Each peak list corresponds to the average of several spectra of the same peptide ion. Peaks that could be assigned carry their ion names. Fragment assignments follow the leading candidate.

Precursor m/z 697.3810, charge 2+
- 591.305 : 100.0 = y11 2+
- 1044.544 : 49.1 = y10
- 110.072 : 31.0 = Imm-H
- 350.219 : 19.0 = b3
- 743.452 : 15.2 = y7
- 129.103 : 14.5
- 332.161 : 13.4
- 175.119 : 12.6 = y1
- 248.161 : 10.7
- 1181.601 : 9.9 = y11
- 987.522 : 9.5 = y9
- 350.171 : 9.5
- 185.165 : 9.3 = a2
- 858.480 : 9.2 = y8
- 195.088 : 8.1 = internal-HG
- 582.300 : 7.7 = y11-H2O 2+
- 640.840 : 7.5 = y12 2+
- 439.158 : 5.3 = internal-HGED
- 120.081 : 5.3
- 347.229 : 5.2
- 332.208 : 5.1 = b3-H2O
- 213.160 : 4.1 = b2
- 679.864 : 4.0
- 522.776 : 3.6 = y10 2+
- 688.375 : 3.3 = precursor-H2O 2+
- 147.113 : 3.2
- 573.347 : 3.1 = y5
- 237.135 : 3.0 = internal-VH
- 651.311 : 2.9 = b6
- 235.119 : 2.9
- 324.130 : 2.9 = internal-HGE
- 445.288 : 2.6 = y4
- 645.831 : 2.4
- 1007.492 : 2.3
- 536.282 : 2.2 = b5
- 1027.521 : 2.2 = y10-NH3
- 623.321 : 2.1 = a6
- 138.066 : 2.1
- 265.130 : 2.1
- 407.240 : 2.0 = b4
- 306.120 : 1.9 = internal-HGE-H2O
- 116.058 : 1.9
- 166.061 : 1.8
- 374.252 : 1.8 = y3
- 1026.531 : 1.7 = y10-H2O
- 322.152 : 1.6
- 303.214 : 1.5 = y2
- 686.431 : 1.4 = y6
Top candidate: LVHGEDGLQAAKR (prob. 0.99)
Mods: none; Chemical formula: C59H100N20O19; Calculated monoisotopic mass: 1392.7474 Da; Cleavages seen: 12 of 12

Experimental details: The sample material stems from Escherichia coli. Which fragmentation method? HCD.